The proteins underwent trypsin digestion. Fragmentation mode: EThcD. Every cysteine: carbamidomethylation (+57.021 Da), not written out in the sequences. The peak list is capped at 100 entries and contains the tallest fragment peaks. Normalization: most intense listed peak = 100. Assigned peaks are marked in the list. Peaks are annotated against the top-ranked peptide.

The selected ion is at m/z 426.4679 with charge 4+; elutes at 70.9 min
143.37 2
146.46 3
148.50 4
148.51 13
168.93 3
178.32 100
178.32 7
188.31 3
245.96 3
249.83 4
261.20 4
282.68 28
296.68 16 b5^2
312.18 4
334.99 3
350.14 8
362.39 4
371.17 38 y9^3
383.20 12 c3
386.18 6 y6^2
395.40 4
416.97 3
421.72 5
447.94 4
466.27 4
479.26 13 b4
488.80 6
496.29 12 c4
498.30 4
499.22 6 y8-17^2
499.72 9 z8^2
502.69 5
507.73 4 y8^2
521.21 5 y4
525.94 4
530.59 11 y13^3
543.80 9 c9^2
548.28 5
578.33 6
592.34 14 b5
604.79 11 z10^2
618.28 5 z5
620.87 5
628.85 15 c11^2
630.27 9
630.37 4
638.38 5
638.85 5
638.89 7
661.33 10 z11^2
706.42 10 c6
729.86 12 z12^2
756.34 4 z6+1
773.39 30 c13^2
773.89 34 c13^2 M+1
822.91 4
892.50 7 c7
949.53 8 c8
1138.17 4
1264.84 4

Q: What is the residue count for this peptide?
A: The peptide has 14 residues.

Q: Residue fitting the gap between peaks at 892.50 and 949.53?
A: Delta = 57.03; match: glycine (G) (residue mass 57.02).

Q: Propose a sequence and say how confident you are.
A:
* IDHLLPWGHLGCER (confident, 99%)